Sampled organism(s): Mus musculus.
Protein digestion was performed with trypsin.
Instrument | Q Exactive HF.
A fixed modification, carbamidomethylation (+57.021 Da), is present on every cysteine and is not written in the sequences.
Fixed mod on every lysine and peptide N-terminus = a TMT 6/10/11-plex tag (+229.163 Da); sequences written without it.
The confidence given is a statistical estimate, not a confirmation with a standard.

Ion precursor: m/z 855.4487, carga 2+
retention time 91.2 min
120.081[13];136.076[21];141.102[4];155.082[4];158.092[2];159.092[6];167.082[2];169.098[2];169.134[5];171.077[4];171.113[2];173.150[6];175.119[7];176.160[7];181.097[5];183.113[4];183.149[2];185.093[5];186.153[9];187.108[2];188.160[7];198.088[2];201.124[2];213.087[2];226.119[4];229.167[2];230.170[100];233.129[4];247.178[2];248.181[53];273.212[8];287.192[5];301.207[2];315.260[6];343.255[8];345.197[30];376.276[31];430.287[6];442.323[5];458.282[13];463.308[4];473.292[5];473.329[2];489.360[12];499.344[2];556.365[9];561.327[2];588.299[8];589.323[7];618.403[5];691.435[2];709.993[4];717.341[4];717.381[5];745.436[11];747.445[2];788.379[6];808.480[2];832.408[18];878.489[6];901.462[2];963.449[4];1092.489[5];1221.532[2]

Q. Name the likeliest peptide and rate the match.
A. DLMQDMEELK - 0.99

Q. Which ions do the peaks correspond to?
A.
intact tag: 230.170
b1: 345.197
y1: 376.276
a2: 430.287
b2: 458.282
y2: 489.360
a3: 561.327
b3: 589.323
y3: 618.403
b4: 717.381
y4: 747.445
b5: 832.408
y5: 878.489
b6: 963.449
b7: 1092.489
b8: 1221.532
Looks chimeric with: GWDEALLTMSK, charge 2, m/z 854.97; its peaks: y2 463.308, b3 588.299, b4 717.341, b5 788.379, y5 808.480, b6 901.462